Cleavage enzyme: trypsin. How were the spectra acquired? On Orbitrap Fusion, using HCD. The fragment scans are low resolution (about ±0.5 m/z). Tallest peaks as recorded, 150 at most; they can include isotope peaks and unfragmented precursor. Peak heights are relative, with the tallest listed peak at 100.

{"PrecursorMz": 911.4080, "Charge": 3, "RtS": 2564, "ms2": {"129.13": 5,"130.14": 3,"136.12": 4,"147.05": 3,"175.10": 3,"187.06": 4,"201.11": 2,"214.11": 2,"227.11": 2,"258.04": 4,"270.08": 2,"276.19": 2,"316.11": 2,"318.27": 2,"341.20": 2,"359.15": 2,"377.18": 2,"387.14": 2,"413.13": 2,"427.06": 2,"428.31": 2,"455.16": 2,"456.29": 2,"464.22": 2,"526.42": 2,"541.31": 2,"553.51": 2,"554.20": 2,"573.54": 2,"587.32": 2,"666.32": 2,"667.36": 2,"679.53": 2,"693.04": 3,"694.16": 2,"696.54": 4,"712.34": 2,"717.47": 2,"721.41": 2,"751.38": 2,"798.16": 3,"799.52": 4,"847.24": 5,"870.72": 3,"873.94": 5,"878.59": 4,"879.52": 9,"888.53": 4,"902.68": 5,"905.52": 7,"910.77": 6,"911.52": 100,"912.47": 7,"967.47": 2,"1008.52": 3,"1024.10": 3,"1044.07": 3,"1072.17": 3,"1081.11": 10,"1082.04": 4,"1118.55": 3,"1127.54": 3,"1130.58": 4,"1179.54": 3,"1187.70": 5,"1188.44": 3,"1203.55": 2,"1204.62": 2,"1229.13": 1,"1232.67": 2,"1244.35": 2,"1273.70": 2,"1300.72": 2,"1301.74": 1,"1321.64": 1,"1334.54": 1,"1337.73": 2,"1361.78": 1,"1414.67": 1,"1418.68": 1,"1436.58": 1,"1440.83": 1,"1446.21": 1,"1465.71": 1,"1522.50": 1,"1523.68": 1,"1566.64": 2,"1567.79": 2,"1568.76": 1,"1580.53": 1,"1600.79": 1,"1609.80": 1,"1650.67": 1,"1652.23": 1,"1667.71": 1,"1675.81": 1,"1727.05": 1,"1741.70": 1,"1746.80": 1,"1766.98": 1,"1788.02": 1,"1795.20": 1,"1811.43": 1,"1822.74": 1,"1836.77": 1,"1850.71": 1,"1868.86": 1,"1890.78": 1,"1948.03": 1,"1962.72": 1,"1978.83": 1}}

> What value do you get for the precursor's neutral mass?
2731.202 Da; that is (m/z − 1.00728) times 3.

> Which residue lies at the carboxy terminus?
Lysine (K)

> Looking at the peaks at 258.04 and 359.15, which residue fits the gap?
They sit 101.11 apart, and that matches threonine (T) (residue mass 101.05).

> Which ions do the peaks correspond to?
  129.13 y1-H2O
  147.05 y1
  187.06 b2
  258.04 b3
  276.19 y2
  341.20 b4-H2O
  359.15 b4
  377.18 y3
  455.16 b5-H2O
  456.29 b5-NH3
  464.22 y4
  554.20 b6-H2O
  712.34 y12^2+
  873.94 y14^2+
  905.52 precursor-H2O^3+
  1024.10 y16^2+
  1072.17 y17-H2O^2+
  1081.11 y17^2+
  1130.58 y18^2+
  1187.70 y19^2+
  1273.70 y21^2+
  1522.50 b13-NH3
  1609.80 y13
  1746.80 y14

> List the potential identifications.
ADATNVNNWHWTERDASNWSTEK
Reliability: almost certain, 99%

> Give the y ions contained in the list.
y1, y2, y3, y4, y12, y13, y14, y16, y17, y18, y19 and y21.

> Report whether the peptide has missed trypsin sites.
Yes, 1: after R14.

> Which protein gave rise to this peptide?
Activator of 90 kDa heat shock protein ATPase homolog 1 (Ahsa1, Q8BK64), residues 17 to 39.

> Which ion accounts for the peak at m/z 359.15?
m/z 359.15 represents b4, namely the first 4 residues (ADAT), charge 1+.